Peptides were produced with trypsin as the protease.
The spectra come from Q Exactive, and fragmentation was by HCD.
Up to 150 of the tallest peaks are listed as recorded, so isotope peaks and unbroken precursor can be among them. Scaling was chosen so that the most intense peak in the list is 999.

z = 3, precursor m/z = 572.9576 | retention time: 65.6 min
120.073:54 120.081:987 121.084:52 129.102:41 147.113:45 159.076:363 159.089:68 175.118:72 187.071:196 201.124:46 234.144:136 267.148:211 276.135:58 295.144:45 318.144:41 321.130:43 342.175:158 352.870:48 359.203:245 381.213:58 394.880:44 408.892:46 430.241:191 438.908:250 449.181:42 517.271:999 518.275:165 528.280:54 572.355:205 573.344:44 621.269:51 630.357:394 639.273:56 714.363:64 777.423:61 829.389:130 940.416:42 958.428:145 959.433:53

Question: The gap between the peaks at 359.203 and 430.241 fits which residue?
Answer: The spacing of 71.038 matches alanine (A), whose residue mass is 71.037.

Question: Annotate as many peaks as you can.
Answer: y1+ at 175.118, y3+ at 359.203, y4+ at 430.241, y5+ at 517.271, y6+ at 630.357, y7+ at 777.423, b2+ at 295.144, b5+ at 639.273, y3-NH3+ at 342.175, b5-H2O+ at 621.269, a2+ at 267.148, internal SA at 159.076, internal LS at 201.124, internal FQ at 276.135, imm. F at 120.081, imm. F 13C at 121.084, y5+ 13C at 518.275

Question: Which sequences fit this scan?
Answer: FFQSELSTFISAPSR
How sure: very high
Probable co-eluting peptide: DAEDWFFSK (2+), giving y1+ at 147.113, b2+ at 187.071, y2+ at 234.144, y3+ at 381.213, y4+ at 528.280, y5+ at 714.363, y6+ at 829.389, y7+ at 958.428